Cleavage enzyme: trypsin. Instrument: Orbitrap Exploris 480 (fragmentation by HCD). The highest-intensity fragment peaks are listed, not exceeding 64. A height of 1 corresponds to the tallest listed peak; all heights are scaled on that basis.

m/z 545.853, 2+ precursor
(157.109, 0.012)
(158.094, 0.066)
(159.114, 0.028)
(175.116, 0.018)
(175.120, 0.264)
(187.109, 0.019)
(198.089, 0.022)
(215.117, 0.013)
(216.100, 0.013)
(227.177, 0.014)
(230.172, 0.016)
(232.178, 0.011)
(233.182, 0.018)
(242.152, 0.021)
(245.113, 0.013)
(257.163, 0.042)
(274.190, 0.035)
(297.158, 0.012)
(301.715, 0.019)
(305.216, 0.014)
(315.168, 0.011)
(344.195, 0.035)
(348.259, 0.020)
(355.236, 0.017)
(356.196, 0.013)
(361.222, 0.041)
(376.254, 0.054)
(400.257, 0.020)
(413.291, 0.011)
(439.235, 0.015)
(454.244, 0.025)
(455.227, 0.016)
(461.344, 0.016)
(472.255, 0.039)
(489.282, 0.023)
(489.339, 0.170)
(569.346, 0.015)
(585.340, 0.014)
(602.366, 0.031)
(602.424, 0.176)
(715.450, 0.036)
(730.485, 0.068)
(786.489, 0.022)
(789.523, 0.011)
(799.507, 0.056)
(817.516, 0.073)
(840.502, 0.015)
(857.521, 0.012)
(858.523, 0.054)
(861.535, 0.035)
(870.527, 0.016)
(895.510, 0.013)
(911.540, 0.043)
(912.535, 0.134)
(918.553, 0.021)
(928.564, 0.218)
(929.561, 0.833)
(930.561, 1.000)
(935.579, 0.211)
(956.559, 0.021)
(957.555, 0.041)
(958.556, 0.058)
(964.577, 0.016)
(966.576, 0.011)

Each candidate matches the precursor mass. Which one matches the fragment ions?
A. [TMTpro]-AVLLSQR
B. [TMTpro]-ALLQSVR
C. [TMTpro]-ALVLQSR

B

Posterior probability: 0.99
Ion assignments: y1-H2O at 157.109 | y1-NH3 at 158.094 | y1 at 175.120 | y2-NH3 at 257.163 | y2 at 274.190 | int. QSV-H2O at 297.158 | intact tag at 305.216 | int. QSV at 315.168 | y3-NH3 at 344.195 | a1 at 348.259 | int. LLQ at 355.236 | y3 at 361.222 | b1 at 376.254 | a2 at 461.344 | y4-NH3 at 472.255 | y4 at 489.282 | b2 at 489.339 | y5-NH3 at 585.340 | y5 at 602.366 | b3 at 602.424 | y6 at 715.450 | b4 at 730.485 | a5 at 789.523 | b5-H2O at 799.507 | b5 at 817.516